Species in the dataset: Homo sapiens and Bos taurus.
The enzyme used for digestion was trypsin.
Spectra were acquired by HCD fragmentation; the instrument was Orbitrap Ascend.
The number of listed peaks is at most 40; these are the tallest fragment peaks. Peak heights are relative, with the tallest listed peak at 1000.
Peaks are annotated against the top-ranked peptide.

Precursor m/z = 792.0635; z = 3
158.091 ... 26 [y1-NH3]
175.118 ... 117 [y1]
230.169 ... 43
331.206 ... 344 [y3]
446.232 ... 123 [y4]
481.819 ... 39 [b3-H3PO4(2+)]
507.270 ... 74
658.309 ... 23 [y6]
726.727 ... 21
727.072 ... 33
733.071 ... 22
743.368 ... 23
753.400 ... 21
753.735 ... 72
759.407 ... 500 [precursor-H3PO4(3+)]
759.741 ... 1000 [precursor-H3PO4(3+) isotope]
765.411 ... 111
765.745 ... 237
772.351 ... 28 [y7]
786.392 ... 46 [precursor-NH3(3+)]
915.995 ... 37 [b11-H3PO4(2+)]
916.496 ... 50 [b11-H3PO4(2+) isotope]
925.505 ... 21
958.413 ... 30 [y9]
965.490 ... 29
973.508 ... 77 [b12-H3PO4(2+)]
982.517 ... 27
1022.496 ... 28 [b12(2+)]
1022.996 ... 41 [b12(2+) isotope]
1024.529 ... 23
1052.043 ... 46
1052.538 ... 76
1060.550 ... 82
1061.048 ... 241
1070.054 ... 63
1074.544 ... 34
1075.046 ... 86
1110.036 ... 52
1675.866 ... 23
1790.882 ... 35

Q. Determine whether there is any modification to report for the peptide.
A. Yes. Reportable: a TMTpro tag on the N-terminus, a TMTpro tag on K1 and phosphorylation on S3.

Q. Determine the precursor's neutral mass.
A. The m/z less the proton mass (1.00728), all multiplied by 3, is 2373.169 Da.

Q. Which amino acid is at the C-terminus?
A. R (arginine).

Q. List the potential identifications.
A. [+304.2071]-K[+304.2071]RS[+79.9663]VQEGENPDDGVR (confidence 99%)

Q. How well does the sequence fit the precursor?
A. theoretical_mz=792.0718; error=-10.4 ppm.

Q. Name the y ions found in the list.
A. y1, y3, y4, y6, y7 and y9.